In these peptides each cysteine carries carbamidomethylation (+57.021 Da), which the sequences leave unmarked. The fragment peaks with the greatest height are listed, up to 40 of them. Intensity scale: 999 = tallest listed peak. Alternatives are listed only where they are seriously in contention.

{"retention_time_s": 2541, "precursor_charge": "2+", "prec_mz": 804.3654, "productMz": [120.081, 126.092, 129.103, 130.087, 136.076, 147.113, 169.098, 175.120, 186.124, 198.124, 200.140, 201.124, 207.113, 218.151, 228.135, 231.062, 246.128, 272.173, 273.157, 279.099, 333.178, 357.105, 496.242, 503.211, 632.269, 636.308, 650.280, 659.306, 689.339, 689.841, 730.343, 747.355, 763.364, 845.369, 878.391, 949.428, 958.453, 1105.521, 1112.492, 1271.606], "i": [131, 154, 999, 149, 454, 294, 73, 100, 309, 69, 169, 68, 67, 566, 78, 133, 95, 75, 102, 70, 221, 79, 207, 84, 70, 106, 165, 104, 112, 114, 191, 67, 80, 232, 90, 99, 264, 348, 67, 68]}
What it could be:
- DDSGKFLDAYYDAK (99%)
Modifications: none
Molecular formula: C72H102N16O26
Mass error: +0.7 ppm
Matched intensity: 86%
Bond coverage: 10 of 13
Precursor neutral mass: 1606.716 Da
Order not fixed by the main ion series: S3-K5
Matched peaks: 120.08 -> imm. F, 129.10 -> y1-H2O, 130.09 -> y1-NH3, 136.08 -> imm. Y, 147.11 -> y1, 186.12 -> internal-GK, 200.14 -> y2-H2O, 201.12 -> y2-NH3, 218.15 -> y2, 231.06 -> b2, 273.16 -> internal-SGK, 279.10 -> internal-YD, 333.18 -> y3, 357.11 -> b4-H2O, 496.24 -> y4, 503.21 -> b5, 632.27 -> b6-H2O, 650.28 -> b6, 659.31 -> y5, 689.34 -> y12^2+, 689.84 -> y12^2+ M+1, 730.34 -> y6, 763.36 -> b7, 845.37 -> y7, 878.39 -> b8, 949.43 -> b9, 958.45 -> y8, 1105.52 -> y9, 1112.49 -> b10

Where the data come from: Sample conditions: organism: mouse cecal microbiota; treatment: 100% U-13C glucose labelling; medium: deoxygenated M9 medium with 0.3 g/L sodium thioglycolate; setting: anaerobic incubation. Protein digestion was performed with trypsin. Instrument: Orbitrap Fusion Lumos (fragmentation by HCD).